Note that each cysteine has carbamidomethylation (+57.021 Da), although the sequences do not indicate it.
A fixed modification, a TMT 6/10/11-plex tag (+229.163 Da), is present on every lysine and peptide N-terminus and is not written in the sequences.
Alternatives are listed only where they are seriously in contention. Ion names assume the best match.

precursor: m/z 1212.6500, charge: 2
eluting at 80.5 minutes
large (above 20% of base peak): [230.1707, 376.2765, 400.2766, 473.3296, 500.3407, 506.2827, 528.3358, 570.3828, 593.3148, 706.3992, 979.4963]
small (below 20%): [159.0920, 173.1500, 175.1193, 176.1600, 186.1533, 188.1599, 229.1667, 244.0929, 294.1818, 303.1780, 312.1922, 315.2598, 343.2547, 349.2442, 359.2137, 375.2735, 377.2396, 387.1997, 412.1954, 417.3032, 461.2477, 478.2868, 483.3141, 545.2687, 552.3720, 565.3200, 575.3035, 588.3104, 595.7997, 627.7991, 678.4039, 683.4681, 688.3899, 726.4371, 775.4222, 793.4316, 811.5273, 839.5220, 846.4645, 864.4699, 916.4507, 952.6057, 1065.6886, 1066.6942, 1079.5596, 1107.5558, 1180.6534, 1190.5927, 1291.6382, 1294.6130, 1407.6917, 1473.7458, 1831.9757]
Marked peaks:
  159.09 imm(W)
  230.17 whole tag
  244.09 internal DQ
  349.24 a1
  376.28 y1
  377.24 b1
  473.33 y2
  478.29 a2
  506.28 b2
  552.37 y3-H2O
  565.32 a3
  570.38 y3
  575.30 b3-H2O
  593.31 b3
  678.40 a4
  683.47 y4
  688.39 b4-H2O
  706.40 b4
  775.42 b5-H2O
  793.43 b5
  846.46 b6-H2O
  864.47 b6
  979.50 b7
  1079.56 a8
  1107.56 b8
  1180.65 parent-CH4SO^2
  1190.59 b9-CH4SO
  1291.64 b10-CH4SO
  1831.98 y14
Peptide: FESISADQM[Oxidation]TLSWLPPK [almost certain, 99%]
Theoretical neutral mass: 2423.2812 Da
Mass error: +1.7 ppm
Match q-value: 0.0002
Protein: Titin (Ttn, A2ASS6)
Position in protein: 18015-18031
Protein's organism: Mus musculus
Observed mass: 2423.285 Da
Probably mixed in: IGQPTLLLYVDAGAETM[Oxidation]TQR, charge 2, m/z 1211.65; its peaks: y1 175.12, y2 303.18, b2 400.28, b3 528.34, b5 726.44, b6 839.52, b7 952.61, b8 1065.69

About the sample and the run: The sample material stems from Mus musculus. Sample conditions: material: skeletal muscle. Protease used: trypsin. The peptides were measured on Q Exactive HF.